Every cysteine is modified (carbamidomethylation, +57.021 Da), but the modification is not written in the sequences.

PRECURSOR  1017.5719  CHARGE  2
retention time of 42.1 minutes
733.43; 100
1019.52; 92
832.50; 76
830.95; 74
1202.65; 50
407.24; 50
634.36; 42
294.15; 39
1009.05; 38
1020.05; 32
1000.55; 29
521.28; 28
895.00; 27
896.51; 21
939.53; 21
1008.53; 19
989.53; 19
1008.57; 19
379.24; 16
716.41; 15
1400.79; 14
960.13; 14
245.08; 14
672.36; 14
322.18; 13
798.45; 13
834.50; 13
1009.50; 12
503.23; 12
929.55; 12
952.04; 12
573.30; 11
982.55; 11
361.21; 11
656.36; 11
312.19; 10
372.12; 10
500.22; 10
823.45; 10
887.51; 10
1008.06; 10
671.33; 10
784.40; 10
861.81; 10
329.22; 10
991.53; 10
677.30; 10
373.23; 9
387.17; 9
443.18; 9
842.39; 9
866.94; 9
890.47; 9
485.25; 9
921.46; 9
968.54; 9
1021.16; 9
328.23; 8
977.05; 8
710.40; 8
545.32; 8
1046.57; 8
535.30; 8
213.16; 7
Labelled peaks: y2 at 322.18; y3 at 485.25; y4 at 671.33; y5 at 784.40; y6 at 921.46; y9 at 1202.65; y11 at 1400.79; y15²⁺ at 939.53; b3 at 294.15; b4 at 407.24; b5 at 521.28; b6 at 634.36; b7 at 733.43; b8 at 832.50; b9 at 929.55; b7-NH3 at 716.41; a4 at 379.24; prec-H2O²⁺ at 1008.57; prec-NH3²⁺ at 1009.05
Best hit: VGHINLVVPIAHIWYFR
Assignment confidence: near certain
Chemical formula: C100H148N26O20; Monoisotopic mass: 2033.1363 Da; Backbone bonds with an ion: 13 of 16; Measured neutral mass: 2033.129 Da; Order not shown by the fragments: V1-G2, I10-A11, F16-R17

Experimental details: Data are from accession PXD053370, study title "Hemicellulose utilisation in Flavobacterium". The biological material was derived from Flavobacterium sp. F52. The sample: material: whole cells; medium: minimal A medium with glucose. The digesting enzyme was trypsin. Source instrument: Orbitrap Fusion.